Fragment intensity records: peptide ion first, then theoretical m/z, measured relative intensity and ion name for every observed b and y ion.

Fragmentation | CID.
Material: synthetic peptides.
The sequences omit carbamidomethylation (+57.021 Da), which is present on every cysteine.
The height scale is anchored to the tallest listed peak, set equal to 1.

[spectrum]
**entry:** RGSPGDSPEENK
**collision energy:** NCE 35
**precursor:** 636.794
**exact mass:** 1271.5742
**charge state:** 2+
 Peak m/z  Relative       Ion
  570.263     1.000        b6
  558.744     0.612     y11^2
  883.390     0.518        b9
 1012.433     0.424       b10
  703.326     0.376        y6
  657.295     0.318        b7
  616.294     0.294        y5
  261.156     0.200        y2
  506.720     0.188     b10^2
  972.427     0.141        y9
 1126.476     0.141       b11
  390.198     0.129        y3
  442.199     0.082      b9^2
  301.162     0.059        b3
  519.241     0.059        y4
  486.717     0.047      y9^2
  377.678     0.035      b8^2
  455.236     0.035        b5
  563.742     0.035     b11^2
  754.348     0.035        b8
  818.353     0.035        y7

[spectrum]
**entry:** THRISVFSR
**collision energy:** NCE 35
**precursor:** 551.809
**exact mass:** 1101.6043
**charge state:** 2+
 Peak m/z  Relative       Ion
  708.404     1.000        y6
  595.331     0.540        b5
  501.286     0.490      y8^2
  432.756     0.410      y7^2
  841.468     0.350        b7
  239.114     0.330        b2
  928.500     0.320        b8
  694.399     0.270        b6
  508.299     0.260        b4
  175.119     0.240        y1
  395.215     0.220        b3
  409.219     0.130        y3
  421.238     0.130      b7^2
  464.754     0.110      b8^2
  262.151     0.070        y2
  864.505     0.040        y7
  347.703     0.030      b6^2
  354.706     0.030      y6^2
  298.169     0.020      b5^2
  254.653     0.010      b4^2

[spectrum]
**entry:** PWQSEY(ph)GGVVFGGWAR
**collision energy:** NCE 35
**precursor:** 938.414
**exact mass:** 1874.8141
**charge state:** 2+
 Peak m/z  Relative       Ion
  889.888     1.000     y15^2
  693.347     0.370        y6
  792.415     0.280        y7
  546.278     0.200        y5
 1005.526     0.190       y10
 1464.631     0.180       y13
 1183.482     0.150       b10
 1248.556     0.150       y11
  871.302     0.110        b6
 1084.414     0.100        b9
 1330.550     0.100       b11
  412.198     0.090        b3
  891.484     0.070        y8
  948.505     0.050        y9
  284.139     0.040        b2
  489.257     0.040        y4
  499.230     0.030        b4
  628.273     0.030        b5
  796.848     0.030     y14^2
 1377.599     0.030       y12
 1701.710     0.030       b15
  432.235     0.020        y3
  624.782     0.020     y11^2
  928.324     0.020        b7
  985.345     0.020        b8
 1387.572     0.020       b12
  474.756     0.010      y9^2
  503.267     0.010     y10^2
 1444.593     0.010       b13
 1630.673     0.010       b14

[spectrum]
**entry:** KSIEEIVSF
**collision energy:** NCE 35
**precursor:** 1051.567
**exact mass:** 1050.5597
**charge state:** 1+
 Peak m/z  Relative       Ion
  799.456     1.000        b7
  886.488     0.520        b8
  700.388     0.390        b6
  587.304     0.110        b5
  458.261     0.050        b4

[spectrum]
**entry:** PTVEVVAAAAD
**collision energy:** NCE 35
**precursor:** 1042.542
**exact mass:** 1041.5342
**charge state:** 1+
 Peak m/z  Relative       Ion
  838.467     1.000        b9
  909.504     0.920       b10
  767.430     0.540        b8
  625.356     0.170        b6
  696.393     0.170        b7
  427.219     0.070        b4
  526.287     0.050        b5
  945.489     0.030       y10

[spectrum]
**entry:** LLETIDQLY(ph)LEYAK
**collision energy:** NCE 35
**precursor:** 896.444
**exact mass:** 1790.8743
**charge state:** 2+
 Peak m/z  Relative       Ion
 1222.539     1.000        y9
  866.370     0.890        y6
  783.360     0.360     y12^2
  979.454     0.270        y7
 1436.671     0.240       y11
  839.902     0.200     y13^2
  685.377     0.190        b6
  623.340     0.180        y5
  668.315     0.160     y10^2
  813.435     0.160        b7
 1335.623     0.140       y10
  381.213     0.130        y3
  510.256     0.130        y4
 1107.512     0.130        y8
 1169.549     0.130        b9
  570.350     0.110        b5
  457.266     0.100        b4
  718.839     0.070     y11^2
  926.519     0.070        b8
 1282.633     0.070       b10
 1565.714     0.060       y12
 1645.776     0.060       b13
  554.260     0.050      y8^2
 1411.676     0.050       b11
 1574.739     0.050       b12
  611.773     0.040      y9^2
  356.218     0.030        b3
  490.230     0.020      y7^2

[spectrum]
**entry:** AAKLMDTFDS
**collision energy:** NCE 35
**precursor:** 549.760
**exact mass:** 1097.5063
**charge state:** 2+
 Peak m/z  Relative       Ion
  497.239     1.000      b9^2
  515.301     0.670        b5
  584.220     0.510        y5
  878.444     0.340        b8
  478.723     0.230      y8^2
  469.193     0.210        y4
  384.261     0.130        b4
  221.077     0.120        y2
  630.328     0.110        b6
  993.471     0.110        b9
  828.344     0.100        y7
  271.176     0.090        b3
  731.376     0.090        b7
  715.260     0.080        y6
  514.242     0.060      y9^2
  368.145     0.050        y3
  956.439     0.040        y8
  439.726     0.020      b8^2
  315.668     0.010      b6^2

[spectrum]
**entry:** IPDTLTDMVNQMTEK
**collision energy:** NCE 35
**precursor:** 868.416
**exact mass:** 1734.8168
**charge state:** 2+
 Peak m/z  Relative       Ion
 1196.529     1.000       y10
  811.874     0.680     y14^2
 1095.481     0.570        y9
  750.345     0.550        y6
  980.454     0.500        y8
  849.413     0.470        y7
  756.377     0.390        b7
 1309.613     0.300       y11
  427.219     0.180        b4
  986.486     0.160        b9
 1410.660     0.160       y12
 1525.687     0.150       y13
  508.244     0.120        y4
 1228.588     0.110       b11
  540.303     0.100        b5
  636.302     0.100        y5
  377.203     0.090        y3
  641.350     0.080        b6
  887.418     0.080        b8
 1359.628     0.080       b12
 1100.529     0.070       b10
  326.171     0.060        b3
  763.347     0.060     y13^2
 1589.719     0.060       b14
  655.310     0.040     y11^2
  276.155     0.030        y2
  705.834     0.030     y12^2
 1460.676     0.030       b13
 1622.740     0.030       y14
  425.210     0.020      y7^2
  598.768     0.020     y10^2
  548.244     0.010      y9^2

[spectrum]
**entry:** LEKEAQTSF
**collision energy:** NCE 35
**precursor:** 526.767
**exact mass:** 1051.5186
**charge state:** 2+
 Peak m/z  Relative       Ion
  810.399     1.000        y7
  699.367     0.853        b6
  444.227     0.754      b8^2
  887.447     0.606        b8
  800.415     0.508        b7
  243.134     0.443        b2
  354.166     0.426        y3
  482.225     0.394        y4
  253.118     0.361        y2
  571.309     0.361        b5
  166.086     0.312        y1
  500.271     0.312        b4
  682.304     0.213        y6
  371.229     0.164        b3
  553.262     0.131        y5
  939.442     0.082        y8
  470.225     0.066      y8^2
  400.711     0.049      b7^2
  350.187     0.033      b6^2

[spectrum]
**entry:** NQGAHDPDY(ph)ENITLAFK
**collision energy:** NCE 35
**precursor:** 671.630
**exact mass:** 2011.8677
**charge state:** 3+
 Peak m/z  Relative       Ion
  885.890     1.000     y15^2
  806.477     0.850        y7
  579.350     0.580        y5
  661.228     0.380     b11^2
  604.206     0.270     b10^2
  589.778     0.250      y9^2
  692.434     0.210        y6
  623.253     0.180        b6
  933.888     0.180     b16^2
  539.685     0.170      b9^2
  717.770     0.170     b12^2
  468.263     0.130      y8^2
  935.520     0.120        y8
  478.302     0.110        y4
  695.818     0.110     y11^2
  365.218     0.100        y3
  647.292     0.090     y10^2
  768.294     0.090     b13^2
  294.181     0.080        y2
  753.332     0.070     y12^2
  243.109     0.060        b2
  821.861     0.060     y13^2
  860.354     0.060     b15^2
  418.170     0.050      b8^2
  835.333     0.050        b8
  857.380     0.050     y14^2
  720.306     0.040        b7
 1178.549     0.040        y9
  371.167     0.030        b4
  824.836     0.030     b14^2
  949.920     0.030     y16^2
 1078.363     0.030        b9
  300.130     0.020        b3
  360.657     0.020      b7^2
  508.226     0.020        b5
 1207.405     0.020       b10